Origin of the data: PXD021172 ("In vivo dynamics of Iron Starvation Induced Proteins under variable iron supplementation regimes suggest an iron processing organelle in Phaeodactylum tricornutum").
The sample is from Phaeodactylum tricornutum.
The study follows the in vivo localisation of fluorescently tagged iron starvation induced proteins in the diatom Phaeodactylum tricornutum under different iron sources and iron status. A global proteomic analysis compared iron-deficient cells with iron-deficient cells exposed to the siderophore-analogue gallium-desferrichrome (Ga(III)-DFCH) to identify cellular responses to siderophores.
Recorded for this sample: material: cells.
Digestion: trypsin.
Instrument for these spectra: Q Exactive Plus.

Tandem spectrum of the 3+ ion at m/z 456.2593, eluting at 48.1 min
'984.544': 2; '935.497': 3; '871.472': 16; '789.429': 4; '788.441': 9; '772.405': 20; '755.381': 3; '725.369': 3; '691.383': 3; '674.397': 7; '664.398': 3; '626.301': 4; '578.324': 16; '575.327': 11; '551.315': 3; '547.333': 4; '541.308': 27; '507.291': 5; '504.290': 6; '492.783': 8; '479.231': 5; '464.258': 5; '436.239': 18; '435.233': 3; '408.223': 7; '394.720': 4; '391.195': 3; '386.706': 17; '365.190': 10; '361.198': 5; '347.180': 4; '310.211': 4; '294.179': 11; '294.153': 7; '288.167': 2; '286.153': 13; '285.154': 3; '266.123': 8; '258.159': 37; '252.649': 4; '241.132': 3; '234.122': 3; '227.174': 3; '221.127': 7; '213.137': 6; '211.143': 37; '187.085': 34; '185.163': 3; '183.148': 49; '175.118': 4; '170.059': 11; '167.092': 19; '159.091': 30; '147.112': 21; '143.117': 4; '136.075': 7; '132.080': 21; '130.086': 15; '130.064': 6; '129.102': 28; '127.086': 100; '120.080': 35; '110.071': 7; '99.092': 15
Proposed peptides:
#1 VWPIVH(+57.02)AVNFK [90%]
Modifications: carbamidomethylation on H6 | Molecular formula: C67H99N17O14 | Precursor error: +0.2 ppm | Matched intensity: 62% | Protein match: Uncharacterized protein (PTTT1_LOCUS11382, A0A8J9S2M5) | Measured neutral mass: 1365.756 Da | Residues the ladder does not order: V1-W2
Peak assignments:
  183.148 internal PI-CO
  258.159 a2
  211.143 internal PI
  120.080 Imm-F
  159.091 Imm-W
  129.102 y1-H2O
  541.308 y9++
  147.112 y1
  772.405 y6
  436.239 y7++
  386.706 y6++
  578.324 y5
  871.472 y7
  130.086 y1-NH3
  286.153 b2
  575.327 internal PIVH(+57.02)A
  294.179 y2
  365.190 b3-H2O
  266.123 internal H(+57.02)A
  492.783 y8++
  294.153 internal VH(+57.02)
  674.397 internal PIVH(+57.02)AV
  408.223 y3
  110.071 Imm-H
  504.290 internal PIVH(+57.02)
  507.291 y4
  464.258 internal VH(+57.02)AV
  479.231 internal H(+57.02)AVN
  789.429 b6
  310.211 internal PIV
  285.154 internal AVN
  391.195 y3-NH3
  755.381 y6-NH3